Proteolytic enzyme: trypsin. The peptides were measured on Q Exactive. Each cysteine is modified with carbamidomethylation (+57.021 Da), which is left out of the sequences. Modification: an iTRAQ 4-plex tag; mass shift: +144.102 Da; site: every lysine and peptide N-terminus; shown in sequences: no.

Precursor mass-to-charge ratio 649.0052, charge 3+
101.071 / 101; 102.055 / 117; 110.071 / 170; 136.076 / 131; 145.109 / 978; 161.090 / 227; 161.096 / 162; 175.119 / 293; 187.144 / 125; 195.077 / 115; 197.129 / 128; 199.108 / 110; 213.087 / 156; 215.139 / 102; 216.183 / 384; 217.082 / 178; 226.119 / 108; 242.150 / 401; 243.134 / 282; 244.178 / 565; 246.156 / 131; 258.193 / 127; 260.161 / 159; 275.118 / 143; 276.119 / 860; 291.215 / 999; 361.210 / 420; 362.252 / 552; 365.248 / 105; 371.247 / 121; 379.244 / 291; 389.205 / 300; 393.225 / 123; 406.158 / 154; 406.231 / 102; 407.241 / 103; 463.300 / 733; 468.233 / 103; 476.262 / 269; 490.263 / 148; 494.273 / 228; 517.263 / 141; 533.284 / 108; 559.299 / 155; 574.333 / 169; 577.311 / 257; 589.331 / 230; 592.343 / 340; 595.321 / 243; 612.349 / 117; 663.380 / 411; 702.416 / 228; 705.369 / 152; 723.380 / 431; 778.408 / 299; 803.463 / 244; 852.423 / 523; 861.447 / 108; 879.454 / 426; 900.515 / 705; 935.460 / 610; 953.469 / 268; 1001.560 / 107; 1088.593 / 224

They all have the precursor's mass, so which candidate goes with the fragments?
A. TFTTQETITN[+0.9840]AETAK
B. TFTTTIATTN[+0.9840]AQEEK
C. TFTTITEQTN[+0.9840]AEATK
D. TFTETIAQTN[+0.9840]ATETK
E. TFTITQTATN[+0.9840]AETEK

Answer: A

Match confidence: 99%
Annotation: 291.215 (y1); 362.252 (y2); 463.300 (y3); 592.343 (y4); 663.380 (y5); 778.408 (y6); 879.454 (y7); 246.156 (b1); 393.225 (b2); 494.273 (b3); 595.321 (b4); 723.380 (b5); 852.423 (b6); 953.469 (b7); 574.333 (y4-H2O); 861.447 (y7-H2O); 476.262 (b3-H2O); 577.311 (b4-H2O); 705.369 (b5-H2O); 935.460 (b7-H2O); 187.144 (internal TI-CO); 197.129 (internal TI-H2O); 215.139 (internal TI); 217.082 (internal TN[+0.9840]); 101.071 (imm(Q)); 102.055 (imm(E)); 145.109 (cleaved tag)